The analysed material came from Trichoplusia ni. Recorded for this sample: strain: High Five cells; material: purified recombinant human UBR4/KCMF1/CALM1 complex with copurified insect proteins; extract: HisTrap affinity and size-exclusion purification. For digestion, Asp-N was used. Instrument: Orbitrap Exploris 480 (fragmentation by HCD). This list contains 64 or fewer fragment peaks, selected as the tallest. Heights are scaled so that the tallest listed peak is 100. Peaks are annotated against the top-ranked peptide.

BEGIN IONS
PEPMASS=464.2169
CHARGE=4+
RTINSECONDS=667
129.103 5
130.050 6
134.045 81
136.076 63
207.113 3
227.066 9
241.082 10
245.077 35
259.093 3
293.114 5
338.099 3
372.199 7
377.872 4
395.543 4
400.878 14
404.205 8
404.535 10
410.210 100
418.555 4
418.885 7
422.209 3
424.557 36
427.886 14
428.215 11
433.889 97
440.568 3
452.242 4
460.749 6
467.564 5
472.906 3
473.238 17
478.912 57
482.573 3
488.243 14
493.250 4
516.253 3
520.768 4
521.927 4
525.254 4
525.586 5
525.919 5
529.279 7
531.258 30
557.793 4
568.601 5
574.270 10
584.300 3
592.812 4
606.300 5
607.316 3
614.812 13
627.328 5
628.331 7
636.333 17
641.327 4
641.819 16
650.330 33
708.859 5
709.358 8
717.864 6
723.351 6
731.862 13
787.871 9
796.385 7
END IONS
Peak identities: 134.045 -> y1+, 136.076 -> Y immonium, 241.082 -> int(EE-H2O), 245.077 -> y2-H2O+, 259.093 -> int(EE), 293.114 -> int(YE), 372.199 -> b10+++, 410.210 -> b11+++, 433.889 -> b12+++, 460.749 -> b8++, 488.243 -> b13+++, 520.768 -> b9-NH3++, 529.279 -> b9++, 531.258 -> b14+++, 557.793 -> b10++, 574.270 -> b15+++, 606.300 -> b11-NH3++, 614.812 -> b11++, 641.327 -> b12-H2O++, 641.819 -> b12-NH3++, 650.330 -> b12++, 723.351 -> b13-NH3++, 731.862 -> b13++, 787.871 -> b14-NH3++, 796.385 -> b14++
Peptide matches:
1) DARRRGAHHGNAYEED, probability 0.99
Calculated monoisotopic mass: 1852.8313 Da
Precursor mass error: +3.9 ppm
Source protein: DnaJ homolog subfamily A member 1 (LOC113500490, A0A7E5W8U8)
Taxon: Trichoplusia ni
Precursor neutral mass: 1852.838 Da